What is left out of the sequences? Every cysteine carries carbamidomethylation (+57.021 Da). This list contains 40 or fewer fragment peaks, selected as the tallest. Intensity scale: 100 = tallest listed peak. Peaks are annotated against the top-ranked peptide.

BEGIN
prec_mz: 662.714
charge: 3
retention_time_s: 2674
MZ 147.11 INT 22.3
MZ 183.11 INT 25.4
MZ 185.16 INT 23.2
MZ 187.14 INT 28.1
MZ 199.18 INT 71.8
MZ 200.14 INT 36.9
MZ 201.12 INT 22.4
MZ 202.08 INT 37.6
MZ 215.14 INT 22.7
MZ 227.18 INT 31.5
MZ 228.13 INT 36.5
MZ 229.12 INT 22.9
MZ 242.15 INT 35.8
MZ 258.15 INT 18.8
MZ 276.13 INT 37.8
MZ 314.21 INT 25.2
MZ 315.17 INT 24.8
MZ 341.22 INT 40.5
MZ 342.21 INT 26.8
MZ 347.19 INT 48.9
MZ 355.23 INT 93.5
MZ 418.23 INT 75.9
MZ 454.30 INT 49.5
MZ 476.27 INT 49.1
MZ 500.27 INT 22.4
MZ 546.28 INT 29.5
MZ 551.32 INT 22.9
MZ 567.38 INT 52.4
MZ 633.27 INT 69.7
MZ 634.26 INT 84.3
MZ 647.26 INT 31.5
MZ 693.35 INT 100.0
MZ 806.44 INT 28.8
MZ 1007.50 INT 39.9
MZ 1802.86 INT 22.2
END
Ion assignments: {"y1": 147.11, "y3": 347.19, "y4": 418.23, "y5": 546.28, "y6": 693.35, "y7": 806.44, "y9": 1007.50, "b2": 227.18, "b3": 355.23, "b4": 454.30, "b5": 567.38, "y2-H2O": 258.15, "a2": 199.18, "internal IS-H2O": 183.11, "internal QV-CO": 200.14, "internal IS": 201.12, "internal SN": 202.08, "internal QV": 228.13, "internal LD": 229.12, "internal IQ": 242.15, "internal FQ": 276.13, "internal IQV": 341.22}
First choice: IIQVILDAISNIFQAAEK - near certain
Mods: none
Chemical formula: C91H152N22O27
Bonds covered: 11 of 17
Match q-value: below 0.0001
Organism: Mus musculus
Measured neutral mass: 1985.120 Da
Order not fixed by the main ion series: L6-I9, S10-N11, A16-E17

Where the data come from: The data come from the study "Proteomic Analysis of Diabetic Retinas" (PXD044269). Organism of origin: Mus musculus. Conditions of this sample: strain: C57BL/6J; material: retina; extract: global proteome (no glycan enrichment). Cleaved with trypsin. Note that the instrument was LTQ Orbitrap Velos.